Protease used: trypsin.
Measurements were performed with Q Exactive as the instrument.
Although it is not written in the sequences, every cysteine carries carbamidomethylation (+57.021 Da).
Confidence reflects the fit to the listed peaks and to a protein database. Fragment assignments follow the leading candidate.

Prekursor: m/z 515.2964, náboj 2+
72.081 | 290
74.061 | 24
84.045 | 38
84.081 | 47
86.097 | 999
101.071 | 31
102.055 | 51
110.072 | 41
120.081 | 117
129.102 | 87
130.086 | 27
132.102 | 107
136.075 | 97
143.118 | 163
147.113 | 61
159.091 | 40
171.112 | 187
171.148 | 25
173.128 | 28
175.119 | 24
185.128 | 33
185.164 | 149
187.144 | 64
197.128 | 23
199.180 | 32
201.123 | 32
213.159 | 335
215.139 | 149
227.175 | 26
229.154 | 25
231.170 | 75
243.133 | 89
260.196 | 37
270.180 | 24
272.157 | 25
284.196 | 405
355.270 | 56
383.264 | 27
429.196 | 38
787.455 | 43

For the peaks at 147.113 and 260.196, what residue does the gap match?
Here the gap is 113.083, a match for leucine or isoleucine (L/I) with its residue mass of 113.084.

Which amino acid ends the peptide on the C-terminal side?
Lysine [K].

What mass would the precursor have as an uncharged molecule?
1028.578 Da, found by subtracting 1.00728 from the m/z and multiplying the difference by 2.

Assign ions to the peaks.
147.11 y1 +K | 260.20 y2 +L | 787.46 y7 | 243.13 b2 +IE | 429.20 b4 +AD | 129.10 y1-H2O | 130.09 y1-NH3 | 215.14 a2 | 185.16 internal VL-CO | 213.16 internal VL | 72.08 immonium V | 84.05 immonium E-H2O | 84.08 immonium K-NH3 | 86.10 immonium L/I | 102.06 immonium E

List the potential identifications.
- IEADLEVLK (99%)

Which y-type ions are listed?
y1, y2 and y7.

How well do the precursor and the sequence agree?
Taking 515.2950 as the calculated m/z, the error equals +2.8 ppm.

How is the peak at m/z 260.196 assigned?
m/z 260.196: y2, the last 2 residues (LK), charge 1+.